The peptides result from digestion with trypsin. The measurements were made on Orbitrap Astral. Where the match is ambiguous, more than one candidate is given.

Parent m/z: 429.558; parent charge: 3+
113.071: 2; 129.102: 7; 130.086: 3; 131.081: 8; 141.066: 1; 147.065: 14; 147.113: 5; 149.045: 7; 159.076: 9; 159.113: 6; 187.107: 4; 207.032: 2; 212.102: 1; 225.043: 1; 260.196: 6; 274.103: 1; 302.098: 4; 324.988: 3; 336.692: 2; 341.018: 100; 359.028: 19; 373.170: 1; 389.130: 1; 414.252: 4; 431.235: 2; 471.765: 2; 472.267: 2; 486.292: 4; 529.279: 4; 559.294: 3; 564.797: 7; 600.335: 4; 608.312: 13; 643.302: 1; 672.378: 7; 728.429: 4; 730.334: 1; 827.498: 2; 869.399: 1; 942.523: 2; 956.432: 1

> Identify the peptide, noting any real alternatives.
ASADDVKNPELK, 99%

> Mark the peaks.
[(129.102, "y(1)-H2O"), (130.086, "y(1)-NH3"), (131.081, "a(2)"), (141.066, "b(2)-H2O"), (147.113, "y(1)"), (159.076, "b(2)"), (212.102, "b(3)-H2O"), (260.196, "y(2)"), (274.103, "internal-SAD"), (302.098, "internal-ADD"), (389.130, "internal-SADD"), (414.252, "y(7)++"), (471.765, "y(8)++"), (472.267, "y(8)++ iso1"), (486.292, "y(4)"), (529.279, "y(9)++"), (564.797, "y(10)++"), (600.335, "y(5)"), (608.312, "y(11)++"), (728.429, "y(6)"), (827.498, "y(7)"), (942.523, "y(8)")]

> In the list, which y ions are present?
y1, y2, y4, y5, y6, y7, y8, y9, y10 and y11.

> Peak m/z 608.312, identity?
What appears at m/z 608.312 is y(11)++, namely the last 11 residues (SADDVKNPELK), charge 2+.